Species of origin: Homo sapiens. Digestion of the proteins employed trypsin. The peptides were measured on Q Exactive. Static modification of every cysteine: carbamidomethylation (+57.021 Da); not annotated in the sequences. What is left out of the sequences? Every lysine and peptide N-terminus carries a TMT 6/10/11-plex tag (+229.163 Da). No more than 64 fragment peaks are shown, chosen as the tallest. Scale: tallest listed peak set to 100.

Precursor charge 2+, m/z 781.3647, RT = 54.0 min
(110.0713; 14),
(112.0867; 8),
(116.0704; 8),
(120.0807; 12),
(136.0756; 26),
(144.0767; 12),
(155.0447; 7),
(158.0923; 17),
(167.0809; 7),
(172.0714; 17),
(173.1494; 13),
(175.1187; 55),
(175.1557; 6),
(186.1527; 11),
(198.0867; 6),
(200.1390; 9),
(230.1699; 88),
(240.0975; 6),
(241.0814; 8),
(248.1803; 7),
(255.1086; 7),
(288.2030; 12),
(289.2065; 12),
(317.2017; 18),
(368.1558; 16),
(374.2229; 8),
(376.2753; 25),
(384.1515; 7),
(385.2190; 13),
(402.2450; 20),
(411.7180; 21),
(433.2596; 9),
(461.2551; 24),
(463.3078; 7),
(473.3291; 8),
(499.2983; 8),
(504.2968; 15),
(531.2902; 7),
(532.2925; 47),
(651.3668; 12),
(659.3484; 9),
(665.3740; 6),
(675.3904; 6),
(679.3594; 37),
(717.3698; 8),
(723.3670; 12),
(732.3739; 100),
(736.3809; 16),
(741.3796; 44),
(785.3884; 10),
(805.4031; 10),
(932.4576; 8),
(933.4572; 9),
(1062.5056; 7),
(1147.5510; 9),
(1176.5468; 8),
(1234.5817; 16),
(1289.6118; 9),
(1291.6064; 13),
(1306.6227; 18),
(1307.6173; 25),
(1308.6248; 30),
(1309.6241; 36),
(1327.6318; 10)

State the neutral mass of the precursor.
The value is 1560.715 Da, the product of (m/z − 1.00728) and 2.

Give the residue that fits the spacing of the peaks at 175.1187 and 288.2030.
Gap 113.0843: leucine or isoleucine (L/I), residue mass 113.0841.

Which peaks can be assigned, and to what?
112.0867  imm R-NH3
120.0807  imm F
158.0923  y1-NH3+
175.1187  y1+
230.1699  whole tag
288.2030  y2+
289.2065  a1+
317.2017  b1+
374.2229  b2+
385.2190  y3-NH3+
402.2450  y3+
433.2596  a3+
461.2551  b3+
504.2968  a4+
531.2902  y4+
532.2925  b4+
651.3668  a5+
659.3484  y5+
679.3594  b5+
732.3739  precursor-H3PO4++
736.3809  b6+
785.3884  y7-H3PO4+
805.4031  b7-H3PO4+
932.4576  y8-H3PO4+
933.4572  b8-H3PO4+
1062.5056  b9-H3PO4+
1147.5510  y11-H3PO4+
1176.5468  b10-H3PO4+

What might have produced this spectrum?
  SGSAFGS(ph)QENLR - secure, 99%

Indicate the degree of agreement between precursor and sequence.
Calculation gives m/z 781.3641, hence an error of +0.8 ppm.

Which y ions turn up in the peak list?
y1, y2, y3, y4 and y5.

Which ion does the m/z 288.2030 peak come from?
m/z 288.2030 is due to y2+, that is, the last 2 residues (LR), charge 1+.